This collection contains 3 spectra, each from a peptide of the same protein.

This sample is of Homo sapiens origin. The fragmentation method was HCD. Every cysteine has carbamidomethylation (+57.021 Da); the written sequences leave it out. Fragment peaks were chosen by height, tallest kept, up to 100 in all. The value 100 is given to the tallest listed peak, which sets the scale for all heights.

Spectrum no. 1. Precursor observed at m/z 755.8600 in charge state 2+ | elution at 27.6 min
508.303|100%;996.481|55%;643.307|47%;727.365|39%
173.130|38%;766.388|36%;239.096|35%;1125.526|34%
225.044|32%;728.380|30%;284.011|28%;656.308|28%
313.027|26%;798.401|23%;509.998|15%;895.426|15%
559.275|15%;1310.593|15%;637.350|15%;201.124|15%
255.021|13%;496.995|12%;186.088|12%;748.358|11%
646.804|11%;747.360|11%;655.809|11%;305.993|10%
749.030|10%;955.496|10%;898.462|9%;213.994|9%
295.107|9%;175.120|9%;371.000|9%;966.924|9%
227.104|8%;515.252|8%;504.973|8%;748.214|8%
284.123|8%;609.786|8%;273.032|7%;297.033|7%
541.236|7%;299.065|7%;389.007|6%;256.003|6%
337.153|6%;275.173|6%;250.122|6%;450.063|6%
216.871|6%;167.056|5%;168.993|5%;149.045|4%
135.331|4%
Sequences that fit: {"SLGQETEEEPHVR": "highly likely"}
Peaks accounted for: 508.303 = y(4); 996.481 = y(8); 173.130 = a(2); 766.388 = y(6); 1125.526 = y(9); 895.426 = y(7); 1310.593 = y(11); 637.350 = y(5); 201.124 = b(2); 646.804 = y(11)-H2O++; 747.360 = prec-NH3++; 655.809 = y(11)++; 175.120 = y(1); 515.252 = b(5)

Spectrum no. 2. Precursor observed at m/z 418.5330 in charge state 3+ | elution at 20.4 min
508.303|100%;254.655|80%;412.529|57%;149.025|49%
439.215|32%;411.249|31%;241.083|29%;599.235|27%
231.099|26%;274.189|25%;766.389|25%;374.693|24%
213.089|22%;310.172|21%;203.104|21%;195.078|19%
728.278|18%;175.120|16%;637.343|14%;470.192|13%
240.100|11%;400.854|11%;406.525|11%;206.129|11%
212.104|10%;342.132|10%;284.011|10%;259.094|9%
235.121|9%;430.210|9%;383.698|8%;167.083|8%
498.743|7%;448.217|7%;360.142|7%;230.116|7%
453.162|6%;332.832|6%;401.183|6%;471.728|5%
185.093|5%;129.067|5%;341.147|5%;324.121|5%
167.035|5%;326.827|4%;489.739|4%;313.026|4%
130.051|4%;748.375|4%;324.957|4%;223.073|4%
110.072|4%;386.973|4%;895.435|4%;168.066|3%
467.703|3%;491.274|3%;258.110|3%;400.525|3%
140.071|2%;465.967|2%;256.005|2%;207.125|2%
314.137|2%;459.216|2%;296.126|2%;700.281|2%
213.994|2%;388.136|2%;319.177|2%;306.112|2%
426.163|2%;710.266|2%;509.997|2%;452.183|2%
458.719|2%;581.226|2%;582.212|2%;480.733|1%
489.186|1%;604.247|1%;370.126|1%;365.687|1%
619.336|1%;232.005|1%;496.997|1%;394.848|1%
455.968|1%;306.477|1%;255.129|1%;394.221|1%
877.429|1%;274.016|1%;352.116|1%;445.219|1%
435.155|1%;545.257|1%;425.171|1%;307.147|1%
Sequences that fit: {"QETEEEPHVR": "almost certain"}
Peaks accounted for: 508.303 = y(4); 254.655 = y(4)++; 412.529 = prec-H2O+++; 439.215 = y(7)-H2O++; 411.249 = y(3); 241.083 = b(2)-NH3; 599.235 = b(5)-H2O; 231.099 = int(ET); 274.189 = y(2); 766.389 = y(6); 374.693 = y(6)-H2O++; 213.089 = int(ET-H2O); 310.172 = y(5)-H2O++; 203.104 = int(ET-CO); 728.278 = b(6)-H2O; 175.120 = y(1); 637.343 = y(5); 470.192 = b(4)-H2O; 240.100 = b(2)-H2O; 206.129 = y(3)++; 342.132 = b(3)-NH3; 259.094 = int(EE); 235.121 = int(PH); 383.698 = y(6)++; 498.743 = y(8)++; 448.217 = y(7)++; 360.142 = int(ETE); 230.116 = a(2); 332.832 = y(8)+++; 341.147 = b(3)-H2O; 489.739 = y(8)-H2O++; 748.375 = y(6)-H2O; 110.072 = imm. H; 895.435 = y(7); 491.274 = y(4)-NH3; 258.110 = b(2); 207.125 = int(PH-CO); 388.136 = int(EEE); 319.177 = y(5)++; 489.186 = int(ETEE); 370.126 = int(EEE-H2O); 619.336 = y(5)-H2O; 394.221 = y(3)-NH3; 877.429 = y(7)-H2O

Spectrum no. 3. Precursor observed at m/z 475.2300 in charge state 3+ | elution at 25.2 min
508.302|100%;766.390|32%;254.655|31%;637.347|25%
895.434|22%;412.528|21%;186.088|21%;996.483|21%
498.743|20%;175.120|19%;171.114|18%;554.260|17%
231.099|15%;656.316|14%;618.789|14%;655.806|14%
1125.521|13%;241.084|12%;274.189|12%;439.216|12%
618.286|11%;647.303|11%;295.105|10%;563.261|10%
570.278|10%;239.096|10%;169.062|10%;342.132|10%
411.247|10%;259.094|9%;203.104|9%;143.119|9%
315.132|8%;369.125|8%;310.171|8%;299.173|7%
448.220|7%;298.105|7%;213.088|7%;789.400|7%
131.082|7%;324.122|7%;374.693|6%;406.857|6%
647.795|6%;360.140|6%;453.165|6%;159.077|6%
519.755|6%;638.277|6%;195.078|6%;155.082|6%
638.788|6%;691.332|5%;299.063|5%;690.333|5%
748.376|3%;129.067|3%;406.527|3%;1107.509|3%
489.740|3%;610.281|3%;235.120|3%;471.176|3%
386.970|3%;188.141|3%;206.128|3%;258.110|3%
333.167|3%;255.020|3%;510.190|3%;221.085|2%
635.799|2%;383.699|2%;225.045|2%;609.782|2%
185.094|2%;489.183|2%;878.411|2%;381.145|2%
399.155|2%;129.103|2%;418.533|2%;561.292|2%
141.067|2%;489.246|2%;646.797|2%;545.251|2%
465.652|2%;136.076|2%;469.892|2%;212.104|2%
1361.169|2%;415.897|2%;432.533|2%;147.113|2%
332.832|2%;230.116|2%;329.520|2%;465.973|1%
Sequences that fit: {"LGQETEEEPHVR": "highly likely"}
Peaks accounted for: 508.302 = y(4); 766.390 = y(6); 254.655 = y(4)++; 637.347 = y(5); 895.434 = y(7); 186.088 = int(GQ); 996.483 = y(8); 498.743 = y(8)++; 175.120 = y(1); 171.114 = b(2); 554.260 = y(9)-H2O++; 231.099 = int(ET); 618.789 = y(10)-H2O++ 13C; 655.806 = y(11)++; 1125.521 = y(9); 241.084 = int(EE-H2O); 274.189 = y(2); 439.216 = y(7)-H2O++; 618.286 = y(10)-H2O++; 563.261 = y(9)++; 342.132 = int(ETE-H2O); 411.247 = y(3); 259.094 = int(EE); 203.104 = int(ET-CO); 143.119 = a(2); 315.132 = int(GQE); 310.171 = y(5)-H2O++; 299.173 = b(3); 448.220 = y(7)++; 213.088 = int(ET-H2O); 374.693 = y(6)-H2O++; 360.140 = int(ETE); 748.376 = y(6)-H2O; 1107.509 = y(9)-H2O; 489.740 = y(8)-H2O++; 235.120 = int(PH); 206.128 = y(3)++; 258.110 = int(QE); 383.699 = y(6)++; 489.183 = int(ETEE); 878.411 = y(7)-NH3; 418.533 = y(10)+++; 646.797 = y(11)-H2O++; 230.116 = int(QE-CO)

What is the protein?
Solute carrier family 35 member F1 (SLC35F1, Q5T1Q4).

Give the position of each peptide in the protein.
SLGQETEEEPHVR (394-406), LGQETEEEPHVR (395-406), QETEEEPHVR (397-406).

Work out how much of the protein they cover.
Out of 408 residues, 13; that is 3%.